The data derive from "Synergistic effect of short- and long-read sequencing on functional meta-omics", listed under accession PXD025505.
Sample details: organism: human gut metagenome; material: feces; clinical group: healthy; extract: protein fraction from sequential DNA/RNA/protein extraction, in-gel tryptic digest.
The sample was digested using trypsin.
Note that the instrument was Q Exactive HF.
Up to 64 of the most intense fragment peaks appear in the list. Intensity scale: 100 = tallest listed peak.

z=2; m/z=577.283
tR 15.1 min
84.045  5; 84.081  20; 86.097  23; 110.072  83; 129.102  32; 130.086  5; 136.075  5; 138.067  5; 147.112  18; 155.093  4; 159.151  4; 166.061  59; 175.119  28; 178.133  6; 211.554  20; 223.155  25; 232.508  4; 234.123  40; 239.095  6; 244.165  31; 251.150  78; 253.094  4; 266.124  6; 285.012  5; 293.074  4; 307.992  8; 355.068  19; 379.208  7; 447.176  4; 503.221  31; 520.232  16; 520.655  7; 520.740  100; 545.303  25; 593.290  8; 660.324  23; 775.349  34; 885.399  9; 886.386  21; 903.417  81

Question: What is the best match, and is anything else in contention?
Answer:
1. IHQDDIQER (0.99)

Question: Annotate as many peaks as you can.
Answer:
y8++: 520.740
imm(H): 110.072
y7+: 903.417
b2+: 251.150
y6+: 775.349
y1+: 175.119
a2+: 223.155
y4+: 545.303
y5+: 660.324
imm(L/I): 86.097
y7-NH3+: 886.386
y7-H2O+: 885.399
b3+: 379.208
internal-HQ: 266.124
imm(E-H2O): 84.045